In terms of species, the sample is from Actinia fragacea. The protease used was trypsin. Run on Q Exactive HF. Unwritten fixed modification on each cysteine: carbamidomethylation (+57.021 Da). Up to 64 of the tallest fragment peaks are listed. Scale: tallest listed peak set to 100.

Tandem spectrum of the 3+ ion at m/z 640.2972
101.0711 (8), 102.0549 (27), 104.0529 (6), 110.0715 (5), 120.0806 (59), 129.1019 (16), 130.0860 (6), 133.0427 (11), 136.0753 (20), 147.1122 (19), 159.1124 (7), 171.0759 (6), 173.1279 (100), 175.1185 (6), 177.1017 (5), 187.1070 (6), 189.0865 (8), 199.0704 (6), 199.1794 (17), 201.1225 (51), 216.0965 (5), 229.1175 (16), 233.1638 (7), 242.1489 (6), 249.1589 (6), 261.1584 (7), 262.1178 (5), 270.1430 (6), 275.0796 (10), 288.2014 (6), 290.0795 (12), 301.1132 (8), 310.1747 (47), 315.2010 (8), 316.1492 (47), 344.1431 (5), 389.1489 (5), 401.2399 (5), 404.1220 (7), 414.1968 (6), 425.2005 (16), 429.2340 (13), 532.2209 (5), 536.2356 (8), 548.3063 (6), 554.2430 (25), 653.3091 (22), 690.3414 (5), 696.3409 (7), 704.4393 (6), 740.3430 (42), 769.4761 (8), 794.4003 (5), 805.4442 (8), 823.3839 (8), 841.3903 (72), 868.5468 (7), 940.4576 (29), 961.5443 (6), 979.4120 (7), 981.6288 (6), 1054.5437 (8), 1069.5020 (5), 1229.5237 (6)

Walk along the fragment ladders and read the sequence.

For the precursor at m/z 640.2972 in charge state 3+, the neutral mass is 1917.870 Da.

y ions, from the C-terminus, starting at water plus a proton (19.018):
y1 147.1122: +128.0944 = K
y2 310.1747: +163.0625 = Y
y3 425.2005: +115.0258 = D
y4 554.2430: +129.0425 = E
y5 653.3091: +99.0661 = V
y6 740.3430: +87.0339 = S
y7 841.3903: +101.0473 = T
y8 940.4576: +99.0673 = V
y9 1069.5020: +129.0444 = E
y10 1229.5237: +160.0217 = C(+57.02)
Whole peptide (MH+) minus the last y ion: 689.35 = unidentified residues

Reading from the N-terminal end, the b series starts at a proton (1.007):
b2 201.1225: +200.1152 = a mass that would fit L/I + S, or T + V
b3 316.1492: +115.0267 = D
b4 429.2340: +113.0848 = L/I
b6 690.3414: +261.1074 = a mass that would fit F + N
b8 979.4120: +289.0706 = a mass that would fit C(+57.02) + E

Putting the steps together: [200.1152]DL[261.1074]CEVTSVEDYK. This is not a full sequence. I and L are not distinguished.

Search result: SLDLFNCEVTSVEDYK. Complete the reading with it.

200.1152: SL, 200.116 by calculation
261.1074: FN, 261.111 by calculation
Total: 1917.867 Da calculated, 1917.870 Da from the precursor.

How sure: 99%
Assignments:
147.11	y1
310.17	y2
425.20	y3
554.24	y4
653.31	y5
740.34	y6
841.39	y7
940.46	y8
1069.50	y9
1229.52	y10
201.12	b2
316.15	b3
429.23	b4
690.34	b6
979.41	b8
129.10	y1-H2O
130.09	y1-NH3
536.24	y4-H2O
823.38	y7-H2O
173.13	a2
401.24	a4
159.11	internal SV-CO
171.08	internal TS-H2O
187.11	internal SV
189.09	internal TS
229.12	internal LD
233.16	internal LF-CO
261.16	internal LF
262.12	internal FN
275.08	internal NC
290.08	internal CE
344.14	internal VED
389.15	internal CEV
404.12	internal NCE
102.05	imm. E
120.08	imm. F
133.04	imm. C(cam)
136.08	imm. Y